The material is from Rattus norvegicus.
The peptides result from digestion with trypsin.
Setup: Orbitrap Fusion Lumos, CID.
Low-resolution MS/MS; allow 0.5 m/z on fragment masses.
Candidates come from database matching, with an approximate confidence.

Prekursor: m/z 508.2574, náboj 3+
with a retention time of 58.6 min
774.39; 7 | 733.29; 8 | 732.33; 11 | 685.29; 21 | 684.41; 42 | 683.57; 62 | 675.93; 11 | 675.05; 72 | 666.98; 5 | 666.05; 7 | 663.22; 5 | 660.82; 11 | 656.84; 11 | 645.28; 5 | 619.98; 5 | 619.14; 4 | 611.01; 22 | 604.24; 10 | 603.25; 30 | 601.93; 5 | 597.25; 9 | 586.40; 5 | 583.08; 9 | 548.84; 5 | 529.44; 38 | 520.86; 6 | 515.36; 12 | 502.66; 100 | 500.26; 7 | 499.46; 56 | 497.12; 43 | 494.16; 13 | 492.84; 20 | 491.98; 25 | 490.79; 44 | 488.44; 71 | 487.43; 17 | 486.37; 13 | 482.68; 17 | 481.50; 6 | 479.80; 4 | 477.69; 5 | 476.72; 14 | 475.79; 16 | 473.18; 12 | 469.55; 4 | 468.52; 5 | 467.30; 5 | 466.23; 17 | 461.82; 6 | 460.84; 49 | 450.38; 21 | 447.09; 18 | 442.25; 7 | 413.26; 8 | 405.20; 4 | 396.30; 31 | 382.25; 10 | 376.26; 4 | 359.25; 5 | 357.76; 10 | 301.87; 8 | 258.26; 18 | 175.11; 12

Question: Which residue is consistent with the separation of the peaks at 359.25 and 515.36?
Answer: It works out to 156.11, which fits arginine (R) (residue mass 156.10).

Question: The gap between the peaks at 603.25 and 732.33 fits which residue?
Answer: Subtraction gives 129.08, which matches the residue mass of glutamate (E) (129.04).

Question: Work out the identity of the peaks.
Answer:
175.11 → y1
258.26 → b2++
359.25 → b1
396.30 → b4++
450.38 → b8+++
460.84 → b5++
466.23 → y3
467.30 → y3 13C
487.43 → a2
502.66 → precursor-H2O+++
515.36 → b2
529.44 → b6++
583.08 → y8++
603.25 → y4
604.24 → y4 13C
611.01 → b7++
645.28 → b3-NH3
675.05 → b8++
732.33 → y5

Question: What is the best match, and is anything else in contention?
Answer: [TMT6plex]-ERFEEHYQR
Estimated confidence: 0.99